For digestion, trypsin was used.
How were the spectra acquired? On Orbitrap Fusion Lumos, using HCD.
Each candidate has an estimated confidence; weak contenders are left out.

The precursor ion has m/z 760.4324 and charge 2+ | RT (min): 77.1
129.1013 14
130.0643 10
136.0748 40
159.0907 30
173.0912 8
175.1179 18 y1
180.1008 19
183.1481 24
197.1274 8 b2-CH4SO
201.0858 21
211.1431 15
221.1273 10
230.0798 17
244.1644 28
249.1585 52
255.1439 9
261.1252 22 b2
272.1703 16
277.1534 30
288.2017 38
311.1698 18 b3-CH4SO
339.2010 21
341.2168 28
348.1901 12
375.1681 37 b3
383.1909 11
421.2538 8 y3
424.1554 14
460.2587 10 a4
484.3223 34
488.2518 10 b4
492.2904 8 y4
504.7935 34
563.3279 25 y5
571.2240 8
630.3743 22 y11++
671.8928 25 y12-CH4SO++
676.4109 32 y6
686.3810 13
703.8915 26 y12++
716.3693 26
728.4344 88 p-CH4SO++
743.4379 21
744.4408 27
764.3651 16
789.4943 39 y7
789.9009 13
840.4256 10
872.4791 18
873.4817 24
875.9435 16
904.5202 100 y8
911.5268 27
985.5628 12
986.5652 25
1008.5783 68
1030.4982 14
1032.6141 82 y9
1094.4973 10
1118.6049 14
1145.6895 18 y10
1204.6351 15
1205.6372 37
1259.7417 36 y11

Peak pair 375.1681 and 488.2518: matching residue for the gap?
gap=113.0837; residue=leucine or isoleucine (L/I); residue mass=113.0841

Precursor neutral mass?
The m/z less the proton mass (1.00728), all multiplied by 2, is 1518.850 Da.

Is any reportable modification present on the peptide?
Yes; oxidation on M2.

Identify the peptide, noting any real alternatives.
IM(+15.99)NLKDIIAAFVR (near certain, 99%)

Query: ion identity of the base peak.
The ion y8 gives the peak at m/z 904.5202; it corresponds to the last 8 residues (DIIAAFVR), charge 1+.